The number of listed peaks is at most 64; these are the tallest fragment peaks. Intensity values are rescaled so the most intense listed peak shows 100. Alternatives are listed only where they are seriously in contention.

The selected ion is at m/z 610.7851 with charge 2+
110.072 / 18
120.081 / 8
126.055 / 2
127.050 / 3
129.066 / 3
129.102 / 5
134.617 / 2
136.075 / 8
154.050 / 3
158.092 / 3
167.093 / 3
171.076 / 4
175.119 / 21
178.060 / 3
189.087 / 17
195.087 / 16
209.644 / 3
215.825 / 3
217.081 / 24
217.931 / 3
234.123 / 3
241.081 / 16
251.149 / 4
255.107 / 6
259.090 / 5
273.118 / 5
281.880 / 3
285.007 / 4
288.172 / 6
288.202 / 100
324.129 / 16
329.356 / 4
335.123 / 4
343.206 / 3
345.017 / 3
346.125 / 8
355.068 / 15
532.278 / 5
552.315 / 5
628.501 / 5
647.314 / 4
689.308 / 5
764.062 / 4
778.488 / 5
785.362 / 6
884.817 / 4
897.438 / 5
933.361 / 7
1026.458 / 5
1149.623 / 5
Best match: GHELHDEDIR
Confidence in the match: high
Molecular formula: C50H77N17O19; Calculated mass: 1219.5582 Da; Precursor error: -2.1 ppm; Share of listed intensity explained: 48%; Source protein: Isoleucine--tRNA ligase, cytoplasmic (IARS1, P41252); Position in protein: 937-946; Protein's organism: Homo sapiens; Neutral mass: 1219.556 Da
Matched peaks: y1 175.12 | y2 288.20 | y4 532.28 | y7 897.44 | b2 195.09 | b3 324.13 | b6 689.31 | b8 933.36 | y1-17 158.09 | a2 167.09 | int. LH 251.15 | immonium H 110.07

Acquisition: The material is from Homo sapiens. Fragmentation = HCD.